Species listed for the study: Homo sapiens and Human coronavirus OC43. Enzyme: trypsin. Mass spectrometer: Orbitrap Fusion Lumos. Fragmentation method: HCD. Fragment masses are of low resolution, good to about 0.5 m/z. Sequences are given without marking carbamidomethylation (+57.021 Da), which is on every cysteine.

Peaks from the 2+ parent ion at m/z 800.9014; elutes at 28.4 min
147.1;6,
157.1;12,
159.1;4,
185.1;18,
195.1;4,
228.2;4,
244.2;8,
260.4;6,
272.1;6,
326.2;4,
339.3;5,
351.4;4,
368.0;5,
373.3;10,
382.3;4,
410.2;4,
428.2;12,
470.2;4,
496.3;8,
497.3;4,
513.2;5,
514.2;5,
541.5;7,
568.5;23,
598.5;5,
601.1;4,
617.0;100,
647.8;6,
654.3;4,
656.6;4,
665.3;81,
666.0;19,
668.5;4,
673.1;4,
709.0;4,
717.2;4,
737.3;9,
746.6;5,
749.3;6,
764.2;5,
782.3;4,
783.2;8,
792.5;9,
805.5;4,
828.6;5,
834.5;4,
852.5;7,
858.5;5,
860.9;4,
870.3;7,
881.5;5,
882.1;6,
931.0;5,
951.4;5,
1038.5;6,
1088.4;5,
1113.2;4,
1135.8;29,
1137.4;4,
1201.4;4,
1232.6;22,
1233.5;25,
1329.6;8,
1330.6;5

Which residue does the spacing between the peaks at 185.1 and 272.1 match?
With a residue mass of 87.0, serine (S) matches the gap of 87.0.

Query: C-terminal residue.
That is arginine (R).

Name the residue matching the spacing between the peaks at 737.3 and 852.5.
The gap equals 115.2 and corresponds to aspartate (D), which has a residue mass of 115.0.

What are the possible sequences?
ALSPPPSVDSNYPTR (secure, 99%)

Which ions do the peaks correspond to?
373.3 (y3) | 737.3 (y6) | 852.5 (y7) | 1038.5 (y9) | 568.5 (y10 2+) | 1232.6 (y11) | 617.0 (y11 2+) | 1329.6 (y12) | 665.3 (y12 2+) | 185.1 (b2) | 272.1 (b3) | 749.3 (b8) | 157.1 (a2) | 244.2 (a3) | 1330.6 (y12 M+1)

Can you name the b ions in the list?
b2, b3 and b8.

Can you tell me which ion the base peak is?
The m/z 617.0 peak is y11 2+, meaning the last 11 residues (PPSVDSNYPTR), charge 2+.